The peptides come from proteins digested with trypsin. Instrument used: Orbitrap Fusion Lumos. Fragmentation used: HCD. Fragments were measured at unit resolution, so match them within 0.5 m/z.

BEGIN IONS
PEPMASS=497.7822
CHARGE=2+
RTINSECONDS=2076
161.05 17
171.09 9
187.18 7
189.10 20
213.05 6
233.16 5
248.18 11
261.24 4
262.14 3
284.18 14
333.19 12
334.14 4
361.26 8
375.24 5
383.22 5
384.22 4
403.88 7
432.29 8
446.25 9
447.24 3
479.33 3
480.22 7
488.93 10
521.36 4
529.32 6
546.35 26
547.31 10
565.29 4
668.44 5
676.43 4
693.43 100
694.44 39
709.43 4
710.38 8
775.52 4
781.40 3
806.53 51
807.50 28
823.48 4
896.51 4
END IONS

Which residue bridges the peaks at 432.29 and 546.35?
The peaks are 114.06 apart, matching asparagine (N) with residue mass 114.04.

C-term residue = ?
It is lysine (K).

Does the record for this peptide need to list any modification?
Modifications to report: none.

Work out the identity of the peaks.
y2	248.18
y3	361.26
y4	432.29
y5	546.35
y6	693.43
y7	806.53
y7++	403.88
b2	189.10
y5-NH3	529.32
y6-NH3	676.43
b2-H2O	171.09
b3-H2O	284.18
a2	161.05
precursor-H2O++	488.93
y5 13C	547.31
y6 13C	694.44
y7 13C	807.50

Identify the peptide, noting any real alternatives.
STIFNALTK
How sure: very likely, 95%
Alternative assignments: none close

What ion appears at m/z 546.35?
You are looking at y5 at m/z 546.35, which corresponds to the last 5 residues (NALTK), charge 1+.

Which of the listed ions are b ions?
b2.

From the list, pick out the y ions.
y2, y3, y4, y5, y6 and y7.